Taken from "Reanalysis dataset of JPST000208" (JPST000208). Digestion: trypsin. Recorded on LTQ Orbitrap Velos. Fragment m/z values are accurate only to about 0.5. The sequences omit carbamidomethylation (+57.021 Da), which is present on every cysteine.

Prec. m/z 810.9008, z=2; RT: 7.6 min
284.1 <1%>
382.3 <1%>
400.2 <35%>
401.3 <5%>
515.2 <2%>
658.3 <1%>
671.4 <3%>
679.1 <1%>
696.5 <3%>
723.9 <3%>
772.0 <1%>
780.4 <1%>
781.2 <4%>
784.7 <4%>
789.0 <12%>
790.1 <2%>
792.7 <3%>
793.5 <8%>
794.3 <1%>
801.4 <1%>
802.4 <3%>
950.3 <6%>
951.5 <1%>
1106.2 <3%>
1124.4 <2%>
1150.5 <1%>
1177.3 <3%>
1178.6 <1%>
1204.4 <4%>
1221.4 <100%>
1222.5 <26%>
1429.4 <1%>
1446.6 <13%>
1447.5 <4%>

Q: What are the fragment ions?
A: 1221.4 -> b9; 400.2 -> y3; 1222.5 -> b9+i; 1446.6 -> b11; 950.3 -> b7; 401.3 -> y3+i; 1204.4 -> b9-NH3; 1447.5 -> b11+i; 671.4 -> y5; 696.5 -> y10²⁺; 1106.2 -> b8; 723.9 -> b11²⁺; 515.2 -> y4; 658.3 -> b5

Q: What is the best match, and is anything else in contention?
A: TQQHYYERDPKR
Confidence: 99%

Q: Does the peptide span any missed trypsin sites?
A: The sequence shows 2: after R8 and K11.

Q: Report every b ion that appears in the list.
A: b5, b7, b8, b9 and b11.

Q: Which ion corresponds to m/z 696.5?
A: The ion at m/z 696.5 is y10²⁺, corresponding to the last 10 residues (QHYYERDPKR), charge 2+.